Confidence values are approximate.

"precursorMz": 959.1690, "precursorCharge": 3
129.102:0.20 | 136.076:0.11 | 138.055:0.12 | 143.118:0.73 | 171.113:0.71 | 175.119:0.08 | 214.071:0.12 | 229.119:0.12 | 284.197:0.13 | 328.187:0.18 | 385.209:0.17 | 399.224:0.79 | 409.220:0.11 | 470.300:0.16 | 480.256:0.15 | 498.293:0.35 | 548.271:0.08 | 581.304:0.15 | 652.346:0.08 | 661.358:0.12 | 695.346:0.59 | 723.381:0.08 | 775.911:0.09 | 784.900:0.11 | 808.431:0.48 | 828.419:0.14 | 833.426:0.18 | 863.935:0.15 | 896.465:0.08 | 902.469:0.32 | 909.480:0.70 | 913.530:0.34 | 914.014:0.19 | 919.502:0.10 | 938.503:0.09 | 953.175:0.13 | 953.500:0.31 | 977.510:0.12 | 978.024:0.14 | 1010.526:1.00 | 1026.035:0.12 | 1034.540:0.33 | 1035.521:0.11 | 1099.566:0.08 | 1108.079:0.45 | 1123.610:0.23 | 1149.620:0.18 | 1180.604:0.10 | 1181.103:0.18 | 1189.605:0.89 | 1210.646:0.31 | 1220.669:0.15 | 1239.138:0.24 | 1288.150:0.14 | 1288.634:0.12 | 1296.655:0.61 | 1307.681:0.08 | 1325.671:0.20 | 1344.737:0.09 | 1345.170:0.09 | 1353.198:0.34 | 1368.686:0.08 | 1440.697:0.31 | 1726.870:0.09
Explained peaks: 175.119 is y_1 +R, 409.220 is y_3 +FS, 480.256 is y_4 +A, 581.304 is y_5 +T, 695.346 is y_6 +N, 909.480 is y_8 +TL, 1010.526 is y_9 +T, 1123.610 is y_10 +L, 1210.646 is y_11 +S, 1325.671 is y_12 +D, 1440.697 is y_13 +D, 784.900 is y_14^2+ +K, 828.419 is y_15^2+ +S, 1726.870 is y_16 +A, 863.935 is y_16^2+, 977.510 is y_18^2+ +KV, 1108.079 is y_20^2+ +FN, 1189.605 is y_21^2+ +Y, 1239.138 is y_22^2+ +V, 1296.655 is y_23^2+ +D, 1353.198 is y_24^2+ +I, 902.469 is y_24^3+, 171.113 is b_2 +AV, 284.197 is b_3 +I, 399.224 is b_4 +D, 498.293 is b_5 +V, 661.358 is b_6 +Y, 808.431 is b_7 +F, 1149.620 is b_10 +NKV, 1220.669 is b_11 +A, 775.911 is b_14^2+ +SKD, 833.426 is b_15^2+ +D, 1034.540 is b_19^2+, 1099.566 is y_20-NH3^2+, 1180.604 is y_21-H2O^2+, 1181.103 is y_21-NH3^2+, 1288.150 is y_23-NH3^2+, 143.118 is a_2, 470.300 is a_5, 953.500 is prec-NH3^3+, 229.119 is internal ID, 328.187 is internal VID, 136.076 is imm(Y)
Rank 1: AVIDVYFNKVASKDDSLTTLNTAFSR 0.99
Modifications: none | Cleavages seen: 22 of 25 | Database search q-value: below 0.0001 | Taxon: Cellulophaga lytica | Measured neutral mass: 2874.485 Da

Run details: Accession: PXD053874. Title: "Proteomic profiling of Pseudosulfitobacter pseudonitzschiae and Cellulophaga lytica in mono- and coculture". The study covers Cellulophaga lytica and Pseudosulfitobacter pseudonitzschiae. The sample: material: cells from agar colonies; medium: RMAR agar (1.2% agar). The protease here was trypsin. Instrument = Orbitrap Exploris 480; fragmentation = HCD.